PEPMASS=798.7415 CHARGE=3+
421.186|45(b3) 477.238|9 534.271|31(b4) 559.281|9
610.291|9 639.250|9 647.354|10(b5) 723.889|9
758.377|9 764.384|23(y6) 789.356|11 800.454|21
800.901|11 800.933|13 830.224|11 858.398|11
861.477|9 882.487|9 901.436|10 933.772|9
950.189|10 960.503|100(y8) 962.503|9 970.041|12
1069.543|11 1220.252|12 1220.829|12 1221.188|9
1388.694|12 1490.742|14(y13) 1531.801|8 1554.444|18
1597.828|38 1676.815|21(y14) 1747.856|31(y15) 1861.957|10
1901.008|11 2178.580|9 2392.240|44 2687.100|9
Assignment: AWYLIAWENSSIPVAFSHFR
Match confidence: 0.90
Molecular formula: C116H160N28O28; Calculated monoisotopic mass: 2393.1957 Da; Matched intensity: 41%; Bond coverage: 7 of 19; Protein match: N-alpha-acetyltransferase 40 (Naa40, Q8VE10); Residues: 106-125

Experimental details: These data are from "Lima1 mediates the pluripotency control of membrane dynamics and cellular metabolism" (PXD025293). Sample species: Mus musculus. Sample conditions: treatment: proximity-dependent biotinylation of Lima1 interactors; extract: anti-biotin antibody enrichment of biotinylated peptides. The proteins were cleaved with trypsin. Measurements were performed with timsTOF Pro as the instrument. Charge deconvolution was applied to those fragments whose charge was readable.